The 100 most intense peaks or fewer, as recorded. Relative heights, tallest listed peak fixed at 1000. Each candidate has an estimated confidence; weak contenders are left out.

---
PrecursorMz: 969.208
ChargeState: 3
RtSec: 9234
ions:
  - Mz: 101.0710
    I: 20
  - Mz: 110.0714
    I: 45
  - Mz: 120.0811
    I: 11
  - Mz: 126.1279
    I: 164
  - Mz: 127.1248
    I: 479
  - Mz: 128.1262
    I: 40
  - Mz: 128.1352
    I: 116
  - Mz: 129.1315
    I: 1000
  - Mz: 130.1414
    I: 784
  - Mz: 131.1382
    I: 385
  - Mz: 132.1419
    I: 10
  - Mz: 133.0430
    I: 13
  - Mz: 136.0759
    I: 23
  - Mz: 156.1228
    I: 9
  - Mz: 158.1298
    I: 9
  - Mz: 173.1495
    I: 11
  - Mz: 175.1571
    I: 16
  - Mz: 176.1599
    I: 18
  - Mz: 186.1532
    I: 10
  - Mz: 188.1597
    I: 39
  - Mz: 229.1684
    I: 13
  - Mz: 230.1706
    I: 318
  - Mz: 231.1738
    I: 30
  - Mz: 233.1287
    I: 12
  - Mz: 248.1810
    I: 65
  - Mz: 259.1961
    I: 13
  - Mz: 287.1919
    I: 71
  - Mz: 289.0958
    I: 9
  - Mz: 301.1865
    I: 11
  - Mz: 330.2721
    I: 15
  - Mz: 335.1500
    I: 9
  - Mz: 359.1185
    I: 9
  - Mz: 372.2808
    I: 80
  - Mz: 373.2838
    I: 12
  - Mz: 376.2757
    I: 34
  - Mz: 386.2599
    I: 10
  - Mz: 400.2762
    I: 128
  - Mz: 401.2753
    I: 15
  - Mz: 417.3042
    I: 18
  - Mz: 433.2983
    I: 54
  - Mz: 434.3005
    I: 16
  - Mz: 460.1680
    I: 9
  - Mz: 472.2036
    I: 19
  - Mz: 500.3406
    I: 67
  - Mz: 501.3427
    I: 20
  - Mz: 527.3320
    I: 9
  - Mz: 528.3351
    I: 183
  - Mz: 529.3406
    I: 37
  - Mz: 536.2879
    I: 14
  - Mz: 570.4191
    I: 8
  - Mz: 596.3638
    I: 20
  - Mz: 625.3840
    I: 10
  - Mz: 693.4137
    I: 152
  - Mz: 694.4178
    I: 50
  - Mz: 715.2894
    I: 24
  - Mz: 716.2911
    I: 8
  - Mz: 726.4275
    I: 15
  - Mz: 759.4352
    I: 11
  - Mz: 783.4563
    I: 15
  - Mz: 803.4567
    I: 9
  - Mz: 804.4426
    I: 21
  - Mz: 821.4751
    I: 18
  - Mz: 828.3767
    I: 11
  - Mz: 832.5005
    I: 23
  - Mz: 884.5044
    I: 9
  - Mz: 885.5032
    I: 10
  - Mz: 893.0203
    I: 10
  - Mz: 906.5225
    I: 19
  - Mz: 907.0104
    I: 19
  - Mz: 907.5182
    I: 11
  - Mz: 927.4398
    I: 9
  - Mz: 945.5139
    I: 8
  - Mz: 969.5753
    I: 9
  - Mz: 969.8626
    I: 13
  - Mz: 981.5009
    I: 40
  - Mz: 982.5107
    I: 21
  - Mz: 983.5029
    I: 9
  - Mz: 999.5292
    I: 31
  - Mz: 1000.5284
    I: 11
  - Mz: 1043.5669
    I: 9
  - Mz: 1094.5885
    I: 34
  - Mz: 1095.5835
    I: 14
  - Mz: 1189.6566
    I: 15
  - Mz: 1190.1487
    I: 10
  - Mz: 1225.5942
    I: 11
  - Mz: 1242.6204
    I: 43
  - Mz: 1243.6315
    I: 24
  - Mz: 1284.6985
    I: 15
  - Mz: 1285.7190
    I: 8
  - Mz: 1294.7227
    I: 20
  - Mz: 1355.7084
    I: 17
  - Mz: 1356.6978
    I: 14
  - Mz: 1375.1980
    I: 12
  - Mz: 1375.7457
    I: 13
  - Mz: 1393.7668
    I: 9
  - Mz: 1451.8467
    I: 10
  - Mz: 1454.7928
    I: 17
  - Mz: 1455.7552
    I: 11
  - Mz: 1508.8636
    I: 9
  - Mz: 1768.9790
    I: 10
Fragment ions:
  376.28 y1 +K(+229.16)
  433.30 y2 +G
  596.36 y3 +Y
  693.41 y4 +P
  821.48 y5 +Q
  981.50 y6 +C(+57.02)
  1094.59 y7 +L
  1451.85 y8 +K(+229.16)
  726.43 y8²⁺
  832.50 y10²⁺ +LV
  287.19 b1 +(+229.16)-G
  400.28 b2 +L
  528.34 b3 +Q
  625.38 b4 +P
  783.46 b6 +GT
  884.50 b7 +T
  999.53 b8 +D
  1242.62 b10 +QD
  1355.71 b11 +L
  906.52 b13²⁺ +VK(+229.16)
  804.44 y5-NH3
  1225.59 b10-NH3
  259.20 a1
  372.28 a2
  500.34 a3
  289.10 internal-C(+57.02)Q
  359.12 internal-DQD
  460.17 internal-TDQD
  472.20 internal-DQDL
  570.42 internal-LVK(+229.16)
  759.44 internal-K(+229.16)LC(+57.02)Q
  101.07 imm Q
  133.04 imm C(cam)
  136.08 imm Y
  230.17 intact tag
  126.13 reporter
  127.12 reporter
  128.13 reporter
  128.14 reporter
  129.13 reporter
  130.14 reporter
  131.14 reporter
  132.14 reporter isotope
  231.17 intact tag isotope
  373.28 a2 isotope
  401.28 b2 isotope
  434.30 y2 isotope
  501.34 a3 isotope
  529.34 b3 isotope
  694.42 y4 isotope
  885.50 b7 isotope
  982.51 y6 isotope
  1000.53 b8 isotope
  1095.58 y7 isotope
  1243.63 b10 isotope
Rank 1: (+229.16)-GLQPGTTDQDLVK(+229.16)LC(+57.02)QPYGK(+229.16) - 0.99
PTMs: a TMT 6/10/11-plex tag on the N-terminus, a TMT 6/10/11-plex tag on K13, carbamidomethylation on C15 and a TMT 6/10/11-plex tag on K20
Monoisotopic mass: 2904.5988 Da
Matched intensity: 88%
Bonds covered: 17 of 19
Protein's organism: Mus musculus

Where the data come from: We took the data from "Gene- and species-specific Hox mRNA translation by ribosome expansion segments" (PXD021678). The biological material was derived from Mus musculus. Experimental condition: strain: C3H/10T1/2; material: cell lysate; extract: 4xS1m aptamer RNA pulldown, RNase A eluate. Enzymatic digestion was performed using trypsin. The mass spectrometer used was LTQ Orbitrap Elite, with HCD as the fragmentation method.